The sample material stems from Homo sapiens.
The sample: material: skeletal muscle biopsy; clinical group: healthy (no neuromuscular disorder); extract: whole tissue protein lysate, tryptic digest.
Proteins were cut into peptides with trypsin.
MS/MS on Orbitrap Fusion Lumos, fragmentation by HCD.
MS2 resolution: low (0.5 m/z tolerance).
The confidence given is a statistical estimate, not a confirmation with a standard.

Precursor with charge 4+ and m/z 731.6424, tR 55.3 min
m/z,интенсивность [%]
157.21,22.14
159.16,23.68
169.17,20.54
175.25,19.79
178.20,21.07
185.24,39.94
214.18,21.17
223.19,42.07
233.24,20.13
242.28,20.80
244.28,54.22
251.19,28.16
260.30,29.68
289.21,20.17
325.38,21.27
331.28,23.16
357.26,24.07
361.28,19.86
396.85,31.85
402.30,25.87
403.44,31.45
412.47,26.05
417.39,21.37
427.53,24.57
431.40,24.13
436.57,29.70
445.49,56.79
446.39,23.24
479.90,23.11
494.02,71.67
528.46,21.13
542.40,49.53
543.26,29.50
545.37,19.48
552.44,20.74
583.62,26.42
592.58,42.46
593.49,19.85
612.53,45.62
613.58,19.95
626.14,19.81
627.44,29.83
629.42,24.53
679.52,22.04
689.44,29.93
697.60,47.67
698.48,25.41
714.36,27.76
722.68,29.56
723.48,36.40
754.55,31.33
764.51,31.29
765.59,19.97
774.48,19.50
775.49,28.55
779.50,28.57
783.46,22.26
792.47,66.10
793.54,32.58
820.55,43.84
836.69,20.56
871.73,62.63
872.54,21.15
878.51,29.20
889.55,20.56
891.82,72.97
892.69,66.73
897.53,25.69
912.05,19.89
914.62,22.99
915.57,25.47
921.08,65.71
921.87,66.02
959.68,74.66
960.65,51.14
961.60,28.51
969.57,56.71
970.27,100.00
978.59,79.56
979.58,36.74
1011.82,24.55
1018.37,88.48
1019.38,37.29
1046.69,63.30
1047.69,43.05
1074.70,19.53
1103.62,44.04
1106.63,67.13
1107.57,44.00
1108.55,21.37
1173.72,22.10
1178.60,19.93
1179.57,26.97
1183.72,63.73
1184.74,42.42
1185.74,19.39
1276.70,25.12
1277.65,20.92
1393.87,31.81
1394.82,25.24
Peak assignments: 260.30 y2+ +LK; 331.28 y3+ +A; 402.30 y4+ +A; 612.53 y6+ +PL; 959.68 y9+ +PSY; 1046.69 y10+ +S; 1183.72 y11+ +H; 1393.87 y13+ +PI; 697.60 y13++; 754.55 y14++ +N; 871.73 y16++ +AY; 921.08 y17++ +V; 969.57 y18++ +P; 1018.37 y19++ +P; 251.19 b2+ +YS; 361.28 b6++; 792.47 b7+ +A; 396.85 b7++; 889.55 b8+ +P; 445.49 b8++; 494.02 b9++ +P; 542.40 b10++ +P; 627.44 b12++ +VA; 242.28 y2-H2O+; 233.24 b2-H2O+; 774.48 b7-H2O+; 223.19 a2+; 775.49 y7+ or b7-NH3+; 613.58 y6+ M+1; 793.54 b7+ M+1; 960.65 y9+ M+1; 1047.69 y10+ M+1; 1184.74 y11+ M+1; 1394.82 y13+ M+1
Match: YSSNVR[+14.0157]APPPVAYNPIHSPSYPLAALK, high
PTMs: methylation on R6 | Calculated monoisotopic mass: 2922.5392 Da | Mass error: +0.4 ppm | Share of listed intensity explained: 41% | Backbone bonds with an ion: 17 of 26 | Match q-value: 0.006 | Protein's organism: Homo sapiens | Residues the ladder does not order: Y1-S2, S3-R6, P15-I16, P19-Y21, P22-L23, L26-K27